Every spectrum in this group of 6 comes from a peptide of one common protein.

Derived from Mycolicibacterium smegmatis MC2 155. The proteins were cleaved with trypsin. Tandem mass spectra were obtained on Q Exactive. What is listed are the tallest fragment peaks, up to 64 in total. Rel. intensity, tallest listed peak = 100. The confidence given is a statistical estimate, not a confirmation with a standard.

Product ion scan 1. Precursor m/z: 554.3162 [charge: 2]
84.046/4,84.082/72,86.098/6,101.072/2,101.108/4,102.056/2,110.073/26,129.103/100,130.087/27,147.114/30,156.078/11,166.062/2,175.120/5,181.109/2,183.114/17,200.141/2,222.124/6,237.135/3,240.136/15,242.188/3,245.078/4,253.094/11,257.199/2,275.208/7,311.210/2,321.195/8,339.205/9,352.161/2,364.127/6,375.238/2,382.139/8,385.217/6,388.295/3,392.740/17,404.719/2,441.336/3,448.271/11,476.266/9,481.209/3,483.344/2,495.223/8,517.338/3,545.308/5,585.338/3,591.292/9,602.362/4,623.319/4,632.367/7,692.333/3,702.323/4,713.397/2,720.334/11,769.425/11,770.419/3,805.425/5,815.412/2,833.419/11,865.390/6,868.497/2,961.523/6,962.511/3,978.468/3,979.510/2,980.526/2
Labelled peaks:
147.114 → y(1)
275.208 → y(2)
388.295 → y(3)
517.338 → y(4)
632.367 → y(5)
769.425 → y(6)
385.217 → y(6)(2+)
868.497 → y(7)
240.136 → b(2)
339.205 → b(3)
476.266 → b(4)
591.292 → b(5)
720.334 → b(6)
833.419 → b(7)
961.523 → b(8)
129.103 → y(1)-H2O
130.087 → y(1)-NH3
257.199 → y(2)-H2O
222.124 → b(2)-H2O
321.195 → b(3)-H2O
702.323 → b(6)-H2O
352.161 → b(6)-NH3(2+)
815.412 → b(7)-H2O
84.046 → a(1)
311.210 → a(3)
448.271 → a(4)
805.425 → a(7)
545.308 → prec-H2O(2+)
237.135 → internal VH
242.188 → internal LK
245.078 → internal DE
253.094 → internal HD
364.127 → internal HDE-H2O
382.139 → internal HDE
481.209 → internal VHDE
495.223 → internal HDEL
84.082 → imm(K-NH3)
86.098 → imm(L/I)
101.072 → imm(Q)
101.108 → imm(K)
102.056 → imm(E)
110.073 → imm(H)
Best candidate: [-17.0265]-QKVHDELKK (99%)

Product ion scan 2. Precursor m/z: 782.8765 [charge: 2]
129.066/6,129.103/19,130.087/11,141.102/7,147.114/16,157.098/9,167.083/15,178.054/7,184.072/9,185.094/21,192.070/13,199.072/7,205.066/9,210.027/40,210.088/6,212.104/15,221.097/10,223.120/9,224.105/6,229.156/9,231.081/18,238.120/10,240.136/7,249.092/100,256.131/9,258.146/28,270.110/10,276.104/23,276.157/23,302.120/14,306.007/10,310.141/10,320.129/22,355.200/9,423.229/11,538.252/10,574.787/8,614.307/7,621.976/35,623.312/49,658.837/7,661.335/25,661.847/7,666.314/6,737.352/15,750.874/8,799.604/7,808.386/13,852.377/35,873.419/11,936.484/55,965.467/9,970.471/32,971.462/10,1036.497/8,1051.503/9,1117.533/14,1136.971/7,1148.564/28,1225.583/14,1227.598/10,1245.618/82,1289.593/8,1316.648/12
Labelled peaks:
147.114 → y(1)
276.157 → y(2)
538.252 → y(4)
936.484 → y(7)
1051.503 → y(8)
1148.564 → y(9)
574.787 → y(9)(2+)
1245.618 → y(10)
623.312 → y(10)(2+)
1316.648 → y(11)
658.837 → y(11)(2+)
249.092 → b(2)
320.129 → b(3)
1289.593 → b(11)
129.103 → y(1)-H2O
130.087 → y(1)-NH3
258.146 → y(2)-H2O
1227.598 → y(10)-H2O
614.307 → y(10)-H2O(2+)
185.094 → b(2)-CH4SO
231.081 → b(2)-H2O
256.131 → b(3)-CH4SO
302.120 → b(3)-H2O
221.097 → a(2)
750.874 → prec-CH4SO(2+)
310.141 → internal PPD
423.229 → internal PPDL
Best candidate: M[+15.9949]TAPPDLREFDEK (99%)

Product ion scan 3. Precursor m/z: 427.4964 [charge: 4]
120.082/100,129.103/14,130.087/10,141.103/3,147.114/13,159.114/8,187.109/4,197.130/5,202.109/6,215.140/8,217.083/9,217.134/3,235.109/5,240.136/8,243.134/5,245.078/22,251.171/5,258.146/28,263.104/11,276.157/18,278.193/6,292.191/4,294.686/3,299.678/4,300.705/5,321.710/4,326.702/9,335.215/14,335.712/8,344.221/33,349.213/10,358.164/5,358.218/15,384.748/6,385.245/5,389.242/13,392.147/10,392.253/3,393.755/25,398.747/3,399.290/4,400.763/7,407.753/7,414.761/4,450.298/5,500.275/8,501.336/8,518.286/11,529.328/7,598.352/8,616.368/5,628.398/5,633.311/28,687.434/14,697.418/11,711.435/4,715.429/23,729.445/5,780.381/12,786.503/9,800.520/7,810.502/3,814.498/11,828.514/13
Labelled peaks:
147.114 → y(1)
276.157 → y(2)
389.242 → y(3)
518.286 → y(4)
633.311 → y(5)
780.381 → y(6)
529.328 → b(4)
715.429 → b(6)
358.218 → b(6)(2+)
814.498 → b(7)
407.753 → b(7)(2+)
129.103 → y(1)-H2O
130.087 → y(1)-NH3
258.146 → y(2)-H2O
500.275 → y(4)-H2O
598.352 → b(5)-H2O
299.678 → b(5)-H2O(2+)
697.418 → b(6)-H2O
349.213 → b(6)-H2O(2+)
398.747 → b(7)-H2O(2+)
501.336 → a(4)
687.434 → a(6)
786.503 → a(7)
159.114 → internal SV-CO
187.109 → internal SV
215.140 → internal EI-CO
217.083 → internal DE-CO
235.109 → internal FS
243.134 → internal EI
245.078 → internal DE
263.104 → internal FD
358.164 → internal DEI
392.147 → internal FDE
120.082 → imm(F)
Best candidate: RKPFSVVLFDEIEK (99%)

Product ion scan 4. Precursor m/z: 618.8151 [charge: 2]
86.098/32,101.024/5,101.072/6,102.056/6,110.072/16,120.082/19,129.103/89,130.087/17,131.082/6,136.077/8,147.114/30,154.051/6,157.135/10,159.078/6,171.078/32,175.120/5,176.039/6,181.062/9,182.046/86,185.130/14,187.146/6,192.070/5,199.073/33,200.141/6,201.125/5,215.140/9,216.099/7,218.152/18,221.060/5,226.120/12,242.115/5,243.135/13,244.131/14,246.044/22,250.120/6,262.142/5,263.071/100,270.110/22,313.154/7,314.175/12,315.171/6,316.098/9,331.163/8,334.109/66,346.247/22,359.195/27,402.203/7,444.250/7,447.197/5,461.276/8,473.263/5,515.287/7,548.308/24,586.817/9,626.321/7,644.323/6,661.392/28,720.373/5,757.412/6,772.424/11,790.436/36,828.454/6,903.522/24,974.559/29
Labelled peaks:
147.114 → y(1)
218.152 → y(2)
346.247 → y(3)
461.276 → y(4)
548.308 → y(5)
661.392 → y(6)
790.436 → y(7)
903.522 → y(8)
974.559 → y(9)
263.071 → b(2)
334.109 → b(3)
447.197 → b(4)
129.103 → y(1)-H2O
130.087 → y(1)-NH3
200.141 → y(2)-H2O
201.125 → y(2)-NH3
444.250 → y(4)-NH3
772.424 → y(7)-H2O
199.073 → b(2)-CH4SO
270.110 → b(3)-CH4SO
316.098 → b(3)-H2O
586.817 → prec-CH4SO(2+)
157.135 → internal AL-CO
185.130 → internal AL
215.140 → internal LE-CO
243.135 → internal LE
244.131 → internal DK
313.154 → internal SDK-H2O
314.175 → internal ALE
315.171 → internal DKA
331.163 → internal SDK
402.203 → internal SDKA
86.098 → imm(L/I)
102.056 → imm(E)
Best candidate: DM[+15.9949]ALELSDKAK (99%)

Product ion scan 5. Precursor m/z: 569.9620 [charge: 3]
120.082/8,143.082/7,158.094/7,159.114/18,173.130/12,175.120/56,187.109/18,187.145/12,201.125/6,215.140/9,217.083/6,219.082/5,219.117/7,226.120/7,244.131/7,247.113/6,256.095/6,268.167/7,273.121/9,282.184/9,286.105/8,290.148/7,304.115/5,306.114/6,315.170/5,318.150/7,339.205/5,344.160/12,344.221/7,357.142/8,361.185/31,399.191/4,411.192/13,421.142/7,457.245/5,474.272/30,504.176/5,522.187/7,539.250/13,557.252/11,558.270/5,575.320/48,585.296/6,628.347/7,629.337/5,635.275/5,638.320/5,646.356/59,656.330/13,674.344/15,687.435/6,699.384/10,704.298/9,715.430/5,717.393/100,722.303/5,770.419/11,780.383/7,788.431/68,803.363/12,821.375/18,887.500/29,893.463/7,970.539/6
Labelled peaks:
175.120 → y(1)
290.148 → y(2)
361.185 → y(3)
474.272 → y(4)
575.320 → y(5)
646.356 → y(6)
717.393 → y(7)
788.431 → y(8)
887.500 → y(9)
187.109 → b(2)
674.344 → b(7)
821.375 → b(8)
158.094 → y(1)-NH3
273.121 → y(2)-NH3
344.160 → y(3)-NH3
457.245 → y(4)-NH3
628.347 → y(6)-H2O
315.170 → y(6)-NH3(2+)
699.384 → y(7)-H2O
770.419 → y(8)-H2O
970.539 → y(10)-CH4SO
282.184 → b(3)-H2O
585.296 → b(6)-H2O
656.330 → b(7)-H2O
803.363 → b(8)-H2O
159.114 → a(2)
143.082 → internal AA
173.130 → internal SI-CO
187.145 → internal IT-CO
201.125 → internal SI
215.140 → internal IT
217.083 → internal TD
219.082 → internal AM[+15.9949]
219.117 → internal M[+15.9949]V-CO
226.120 → internal AAT-H2O
244.131 → internal AAT
247.113 → internal M[+15.9949]V
286.105 → internal TDS-H2O
304.115 → internal TDS
306.114 → internal SAM[+15.9949]
318.150 → internal AM[+15.9949]V
421.142 → internal DSAM[+15.9949]
Best candidate: VSITDSAM[+15.9949]VAAATLADR (99%)

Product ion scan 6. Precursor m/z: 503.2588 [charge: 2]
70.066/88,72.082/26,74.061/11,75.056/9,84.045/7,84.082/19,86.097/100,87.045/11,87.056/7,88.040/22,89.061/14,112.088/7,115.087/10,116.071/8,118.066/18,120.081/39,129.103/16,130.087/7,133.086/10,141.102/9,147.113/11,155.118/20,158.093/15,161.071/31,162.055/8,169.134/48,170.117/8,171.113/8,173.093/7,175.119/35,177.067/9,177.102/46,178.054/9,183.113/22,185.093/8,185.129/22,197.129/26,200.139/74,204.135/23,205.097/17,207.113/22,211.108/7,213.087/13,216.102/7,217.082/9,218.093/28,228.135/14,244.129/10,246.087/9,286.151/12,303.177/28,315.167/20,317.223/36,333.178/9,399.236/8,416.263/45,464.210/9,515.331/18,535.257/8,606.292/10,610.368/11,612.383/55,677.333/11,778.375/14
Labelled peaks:
147.113 → y(1)
204.135 → y(2)
333.178 → y(3)
535.257 → y(5)
606.292 → y(6)
677.333 → y(7)
778.375 → y(8)
228.135 → b(2)
129.103 → y(1)-H2O
130.087 → y(1)-NH3
315.167 → y(3)-H2O
211.108 → b(2)-NH3
87.056 → a(1)
200.139 → a(2)
244.129 → internal TAA
74.061 → imm(T)
84.045 → imm(E-H2O)
84.082 → imm(K-NH3)
86.097 → imm(L/I)
Best candidate: NLTAAAMEGK (99%)

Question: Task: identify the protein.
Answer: ATP-dependent Clp protease ATP-binding subunit ClpC1 (clpC1, A0R574).

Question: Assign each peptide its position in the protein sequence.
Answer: NLTAAAMEGK (177-186), VSITDSAMVAAATLADR (372-388), MTAPPDLREFDEK (415-427), RKPFSVVLFDEIEK (616-629), QKVHDELKK (695-703), DMALELSDKAK (746-756).

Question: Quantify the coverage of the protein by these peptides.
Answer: They account for 74 of the protein's 848 residues (9%).